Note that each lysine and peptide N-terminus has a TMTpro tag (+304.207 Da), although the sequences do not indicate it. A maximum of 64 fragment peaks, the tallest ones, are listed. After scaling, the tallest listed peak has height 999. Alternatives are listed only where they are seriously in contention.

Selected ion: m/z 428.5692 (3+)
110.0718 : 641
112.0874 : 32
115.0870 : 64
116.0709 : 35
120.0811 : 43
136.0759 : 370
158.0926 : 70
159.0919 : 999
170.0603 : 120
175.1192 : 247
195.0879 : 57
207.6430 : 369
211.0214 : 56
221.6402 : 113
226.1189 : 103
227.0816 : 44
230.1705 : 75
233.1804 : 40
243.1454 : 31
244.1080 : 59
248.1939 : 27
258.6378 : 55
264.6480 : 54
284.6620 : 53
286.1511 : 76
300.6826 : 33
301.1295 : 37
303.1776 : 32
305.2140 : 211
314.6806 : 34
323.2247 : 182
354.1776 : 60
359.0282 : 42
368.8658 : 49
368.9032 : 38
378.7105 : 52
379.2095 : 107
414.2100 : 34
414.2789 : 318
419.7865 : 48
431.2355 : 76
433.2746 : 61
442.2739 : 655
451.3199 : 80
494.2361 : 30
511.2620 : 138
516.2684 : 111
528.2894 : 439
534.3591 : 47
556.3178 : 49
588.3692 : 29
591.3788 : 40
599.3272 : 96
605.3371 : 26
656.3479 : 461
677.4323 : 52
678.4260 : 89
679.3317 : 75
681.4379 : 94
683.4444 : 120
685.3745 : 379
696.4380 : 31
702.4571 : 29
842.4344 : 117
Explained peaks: y1 (175.1192), y2 (303.1776), y3 (431.2355), y4 (528.2894), y4 2+ (264.6480), y5 (599.3272), y6 (656.3479), y7 (842.4344), b1 (442.2739), b1 2+ (221.6402), b2 2+ (314.6806), b3 (685.3745), b4 2+ (378.7105), y1-NH3 (158.0926), y2-NH3 (286.1511), y3-NH3 (414.2100), y4-NH3 (511.2620), a1 (414.2789), internal PQ (226.1189), internal WG (244.1080), internal PQQ (354.1776), imm H (110.0718), imm R-NH3 (112.0874), imm W (159.0919), tag ion (305.2140)
Candidates, best first:
#1 HWGAPQQR: secure, 99%
Molecular formula: C51[13C]7H87N17[15N]2O14
Calculated monoisotopic mass: 1282.6855 Da
Precursor error: +0.2 ppm
Precursor neutral mass: 1282.686 Da
Residues whose order the peaks leave open: none

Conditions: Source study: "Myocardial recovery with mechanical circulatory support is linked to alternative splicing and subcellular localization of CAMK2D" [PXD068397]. Sample source (organism): Homo sapiens. The digesting enzyme was trypsin. Acquisition instrument: Q Exactive HF-X. Multiply charged fragments may be listed at their singly charged m/z, since the data were charge-deconvoluted.